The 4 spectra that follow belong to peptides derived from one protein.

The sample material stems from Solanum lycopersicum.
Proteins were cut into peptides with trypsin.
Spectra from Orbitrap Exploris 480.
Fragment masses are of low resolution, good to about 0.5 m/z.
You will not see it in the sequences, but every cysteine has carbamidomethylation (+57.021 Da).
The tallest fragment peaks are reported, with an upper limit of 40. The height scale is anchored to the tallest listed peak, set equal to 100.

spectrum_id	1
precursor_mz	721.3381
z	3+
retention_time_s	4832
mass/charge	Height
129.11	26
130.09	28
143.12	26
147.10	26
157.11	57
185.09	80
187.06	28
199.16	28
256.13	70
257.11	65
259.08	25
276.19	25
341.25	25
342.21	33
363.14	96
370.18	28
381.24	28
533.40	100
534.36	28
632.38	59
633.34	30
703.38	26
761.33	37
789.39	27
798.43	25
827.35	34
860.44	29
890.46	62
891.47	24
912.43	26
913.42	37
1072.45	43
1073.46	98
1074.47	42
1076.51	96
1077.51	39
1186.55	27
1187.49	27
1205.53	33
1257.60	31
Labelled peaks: y1 +K = 147.10, y2 +E = 276.19, y3 +S = 363.14, y5 +GI = 533.40, y6 +V = 632.38, y7 +E = 761.33, y7++ = 381.24, y8 +E = 890.46, y10 +GE = 1076.51, y11 +E = 1205.53, b2 +AA = 143.12, b4 +NI = 370.18, y1-NH3 = 130.09, y2-NH3 = 259.08, y11-H2O = 1187.49, b8-NH3 = 827.35, a4 = 342.21, y1-H2O or b3++ = 129.11, y5 M+1 = 534.36, y6 M+1 = 633.34, y8 M+1 = 891.47, y10 M+1 = 1077.51
Possible identities:
1. AANIEESEIEGEEEVGISEK - confident

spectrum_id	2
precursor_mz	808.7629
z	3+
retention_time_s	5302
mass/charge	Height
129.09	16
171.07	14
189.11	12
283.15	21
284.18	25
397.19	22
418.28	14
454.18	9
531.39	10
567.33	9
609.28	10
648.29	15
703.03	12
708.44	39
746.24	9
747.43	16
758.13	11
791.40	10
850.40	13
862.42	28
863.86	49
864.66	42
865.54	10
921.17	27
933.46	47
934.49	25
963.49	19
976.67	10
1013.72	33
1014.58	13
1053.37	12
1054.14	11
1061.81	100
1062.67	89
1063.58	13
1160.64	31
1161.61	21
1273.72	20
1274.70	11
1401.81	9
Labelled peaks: y4 = 418.28, y6 +TE = 648.29, y7 +V = 747.43, y8 +D = 862.42, y9 +A = 933.46, y10++ +K = 531.39, y11 +V = 1160.64, y12 +I = 1273.72, y13 +Q = 1401.81, y14++ +L = 758.13, y16++ +PD = 863.86, y17++ +N = 921.17, y19++ +GQ = 1013.72, y20+++ +P = 708.44, b2 +ST = 189.11, b2-H2O = 171.07, b3-H2O = 284.18, b6-NH3 or b11-H2O++ = 567.33, y21+++ or b14++ = 746.24, y20++ or y10 = 1061.81, y9 M+1 = 934.49, y11 M+1 = 1161.61, y12 M+1 = 1274.70
Possible identities:
1. STLPGQNPDLQIVKADVTEGSVR - confident

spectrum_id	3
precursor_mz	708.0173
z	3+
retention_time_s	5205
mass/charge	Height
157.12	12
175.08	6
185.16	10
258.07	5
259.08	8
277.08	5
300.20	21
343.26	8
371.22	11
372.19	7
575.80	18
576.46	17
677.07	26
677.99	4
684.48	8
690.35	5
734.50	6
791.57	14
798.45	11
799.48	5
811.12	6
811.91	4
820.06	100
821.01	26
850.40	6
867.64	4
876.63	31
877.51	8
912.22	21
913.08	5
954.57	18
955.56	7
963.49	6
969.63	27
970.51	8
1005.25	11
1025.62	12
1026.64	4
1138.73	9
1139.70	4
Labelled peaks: y1 +R = 175.08, y10++ = 575.80, y12++ +SD = 677.07, y13++ +D = 734.50, y14++ +N = 791.57, y15++ +G = 820.06, y16++ +I = 876.63, y17++ +A = 912.22, y18++ +D = 969.63, y19++ +A = 1005.25, b2 +LA = 185.16, b3 +D = 300.20, b4 +A = 371.22, y6-NH3 = 690.35, y7-NH3 = 850.40, y8-NH3 = 963.49, y15-H2O++ = 811.12, b10-H2O = 954.57, b11-H2O = 1025.62, a4 = 343.26, a2 or y1-H2O = 157.12, b10-H2O M+1 = 955.56, b11-H2O M+1 = 1026.64
Possible identities:
1. LADAIGNDSDAVICATGFRR - confident

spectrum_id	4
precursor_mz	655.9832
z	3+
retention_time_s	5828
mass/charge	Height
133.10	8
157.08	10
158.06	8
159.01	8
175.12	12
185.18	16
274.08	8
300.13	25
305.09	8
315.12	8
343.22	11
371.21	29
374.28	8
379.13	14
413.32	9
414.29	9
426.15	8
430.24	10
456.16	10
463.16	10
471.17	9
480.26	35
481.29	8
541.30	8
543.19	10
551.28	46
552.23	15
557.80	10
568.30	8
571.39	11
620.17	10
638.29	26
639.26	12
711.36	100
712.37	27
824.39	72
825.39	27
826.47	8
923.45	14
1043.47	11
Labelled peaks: y1 +R = 175.12, y3 +GF = 379.13, y4 +T = 480.26, y5 +A = 551.28, y6 +C = 711.36, y7 +I = 824.39, y8 +V = 923.45, b2 +LA = 185.18, b3 +D = 300.13, b4 +A = 371.21, b6 +IG = 541.30, b11 = 1043.47, y2-NH3 = 305.09, y4-NH3 = 463.16, b7-NH3 = 638.29, a4 = 343.22, y1-H2O or a2 = 157.08, y4 M+1 = 481.29, y5 M+1 = 552.23, b7-NH3 M+1 = 639.26, y6 M+1 = 712.37, y7 M+1 = 825.39
Possible identities:
1. LADAIGNDSDAVICATGFR - confident

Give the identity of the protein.
NAD(P)-binding domain-containing protein (LOC101268541, A0A3Q7FNK6).

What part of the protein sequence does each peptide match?
AANIEESEIEGEEEVGISEK (38-57), STLPGQNPDLQIVKADVTEGSVR (96-118), LADAIGNDSDAVICATGFR (119-137), LADAIGNDSDAVICATGFRR (119-138).

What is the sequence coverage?
Out of 292 residues, 63; that is 22%.